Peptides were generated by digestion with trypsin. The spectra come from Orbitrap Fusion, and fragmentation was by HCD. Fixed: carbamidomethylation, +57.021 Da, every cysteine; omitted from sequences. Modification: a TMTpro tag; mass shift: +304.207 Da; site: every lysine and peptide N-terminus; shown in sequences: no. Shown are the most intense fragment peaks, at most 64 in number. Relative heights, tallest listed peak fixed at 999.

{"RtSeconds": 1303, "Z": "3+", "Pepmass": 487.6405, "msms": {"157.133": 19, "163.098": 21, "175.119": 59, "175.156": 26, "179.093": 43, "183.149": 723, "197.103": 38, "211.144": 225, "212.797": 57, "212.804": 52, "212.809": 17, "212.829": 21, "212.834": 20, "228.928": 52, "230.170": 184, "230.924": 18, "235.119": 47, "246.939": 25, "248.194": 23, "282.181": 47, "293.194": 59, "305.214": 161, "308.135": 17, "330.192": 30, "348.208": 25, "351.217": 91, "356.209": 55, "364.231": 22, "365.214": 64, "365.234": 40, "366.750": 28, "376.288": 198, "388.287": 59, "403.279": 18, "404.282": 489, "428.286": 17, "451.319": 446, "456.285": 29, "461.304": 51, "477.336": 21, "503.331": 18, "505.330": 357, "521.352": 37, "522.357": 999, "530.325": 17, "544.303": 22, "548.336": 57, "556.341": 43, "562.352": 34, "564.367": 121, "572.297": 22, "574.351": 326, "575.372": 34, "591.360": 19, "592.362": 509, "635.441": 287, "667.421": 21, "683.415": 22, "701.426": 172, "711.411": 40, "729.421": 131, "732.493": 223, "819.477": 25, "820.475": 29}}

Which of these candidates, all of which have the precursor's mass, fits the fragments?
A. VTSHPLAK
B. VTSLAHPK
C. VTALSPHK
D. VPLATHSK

Best fit: A
Matching the b and y ions to the spectrum gives 10 for A, 4 for B, 3 for C and 2 for D.

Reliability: 0.99
Fragment assignments: 451.319 y1, 522.357 y2, 635.441 y3, 732.493 y4, 366.750 y4²⁺, 404.282 b1, 505.330 b2, 592.362 b3, 729.421 b4, 365.214 b4²⁺, 574.351 b3-H2O, 711.411 b4-H2O, 356.209 b4-H2O²⁺, 376.288 a1, 477.336 a2, 564.367 a3, 701.426 a4, 183.149 PL-CO internal, 211.144 PL internal, 235.119 HP internal, 282.181 PLA internal, 305.214 tag ion